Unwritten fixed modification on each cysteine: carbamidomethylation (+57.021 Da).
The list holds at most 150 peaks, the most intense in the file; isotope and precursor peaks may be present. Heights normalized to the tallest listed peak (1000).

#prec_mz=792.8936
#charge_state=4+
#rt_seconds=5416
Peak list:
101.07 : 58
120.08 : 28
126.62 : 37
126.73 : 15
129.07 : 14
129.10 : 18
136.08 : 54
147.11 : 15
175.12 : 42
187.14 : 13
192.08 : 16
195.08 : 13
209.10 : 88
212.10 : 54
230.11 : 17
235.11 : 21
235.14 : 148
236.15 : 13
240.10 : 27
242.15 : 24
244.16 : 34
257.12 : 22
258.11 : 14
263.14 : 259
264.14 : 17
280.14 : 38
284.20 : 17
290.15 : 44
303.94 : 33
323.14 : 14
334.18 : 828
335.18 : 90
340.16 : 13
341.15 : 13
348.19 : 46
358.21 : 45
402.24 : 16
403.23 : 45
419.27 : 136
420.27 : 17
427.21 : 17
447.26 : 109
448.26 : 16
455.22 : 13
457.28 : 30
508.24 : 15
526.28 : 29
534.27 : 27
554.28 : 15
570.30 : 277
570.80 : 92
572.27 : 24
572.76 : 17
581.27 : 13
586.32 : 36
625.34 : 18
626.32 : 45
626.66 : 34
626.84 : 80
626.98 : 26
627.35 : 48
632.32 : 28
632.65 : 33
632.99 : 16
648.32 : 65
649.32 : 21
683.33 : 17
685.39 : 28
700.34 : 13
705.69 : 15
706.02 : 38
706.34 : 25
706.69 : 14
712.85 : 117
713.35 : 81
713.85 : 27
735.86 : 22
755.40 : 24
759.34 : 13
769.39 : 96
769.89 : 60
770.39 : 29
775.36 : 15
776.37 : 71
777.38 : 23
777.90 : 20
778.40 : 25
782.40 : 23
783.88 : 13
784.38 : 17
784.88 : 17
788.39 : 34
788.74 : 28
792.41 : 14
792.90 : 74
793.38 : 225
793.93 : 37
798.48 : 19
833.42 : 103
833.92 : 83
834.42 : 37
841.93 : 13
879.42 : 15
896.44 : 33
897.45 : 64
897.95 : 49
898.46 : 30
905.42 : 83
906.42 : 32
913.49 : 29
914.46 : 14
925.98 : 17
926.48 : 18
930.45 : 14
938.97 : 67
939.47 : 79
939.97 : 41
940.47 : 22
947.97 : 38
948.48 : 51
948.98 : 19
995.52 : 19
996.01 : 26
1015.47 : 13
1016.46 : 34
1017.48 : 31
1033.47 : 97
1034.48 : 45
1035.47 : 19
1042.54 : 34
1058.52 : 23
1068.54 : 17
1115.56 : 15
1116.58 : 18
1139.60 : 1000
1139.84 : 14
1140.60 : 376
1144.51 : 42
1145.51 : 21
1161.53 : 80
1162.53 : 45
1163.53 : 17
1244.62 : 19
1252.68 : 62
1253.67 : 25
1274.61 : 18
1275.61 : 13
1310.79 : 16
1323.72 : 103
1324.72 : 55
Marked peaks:
ion	m/z
y1 +R	175.12
y2 +D	290.15
y3 +L	403.23
y4 +M	534.27
y5 +N	648.32
y6 +Q	776.37
y7 +E	905.42
y8 +Q	1033.47
y9 +Q	1161.53
y9^2	581.27
y10 +L	1274.61
b2 +AH	209.10
b3 +A	280.14
b4 +F	427.21
b5 +V	526.28
b6 +V	625.34
b12^2	712.85
b13^2 +L	769.39
b14^2 +Q	833.42
b15^2 +Q	897.45
b16^2 +T	947.97
b16^3	632.32
b18^2 +LQ	1068.54
y6-NH3	759.34
y8-H2O	1015.47
y8-NH3	1016.46
y8-H2O^2	508.24
y9-NH3	1144.51
y9-H2O^2	572.27
b16-H2O^2	938.97
b17-H2O^2	995.52
b17-NH3^2	996.01
parent-H2O^4	788.39
parent^4	792.90
imm. Q	101.07
imm. F	120.08
b16^3+i	632.65
b16^3+2i	632.99
y5+i	649.32
b12^2+i	713.35
b12^2+2i	713.85
b13^2+i	769.89
b13^2+2i	770.39
y6+i	777.38
b14^2+i	833.92
b14^2+2i	834.42
b15^2+i	897.95
b15^2+2i	898.46
y7+i	906.42
b16-H2O^2+i	939.47
b16-H2O^2+2i	939.97
b16-H2O^2+3i	940.47
b16^2+i	948.48
b16^2+2i	948.98
y8+i	1034.48
y8+2i	1035.47
y9-NH3+i	1145.51
y9+i	1162.53
y10+i	1275.61
Sequence: AHAFVVQQREEELQQTLQQEQNMLDR [very high]
Chemical formula: C133H214N42O46S; Precursor mass error: +1.1 ppm; Matched intensity: 32%; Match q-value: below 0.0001; Source protein: Plectin (Plec, Q9QXS1); Protein positions: 2198-2223; Residues the ladder does not order: A1-H2, Q7-E12
Apparently also in the isolation window: VYALPEDLVEVNPK/2 at m/z 793.43, with y1 147.11, y2 244.16, b2 263.14, b3 334.18, y3 358.21, b4 447.26, y4 457.28, y5 586.32, y8 913.49, y9 1042.54, y10 1139.60, y11 1252.68, y12 1323.72

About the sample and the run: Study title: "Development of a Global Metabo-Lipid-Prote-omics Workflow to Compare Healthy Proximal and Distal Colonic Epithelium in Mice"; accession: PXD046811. The sample was sourced from Mus musculus. Recorded for this sample: genotype: wild type; health: healthy. Digestion enzyme: trypsin. Fragmentation was carried out by HCD, with Q Exactive HF-X as the instrument.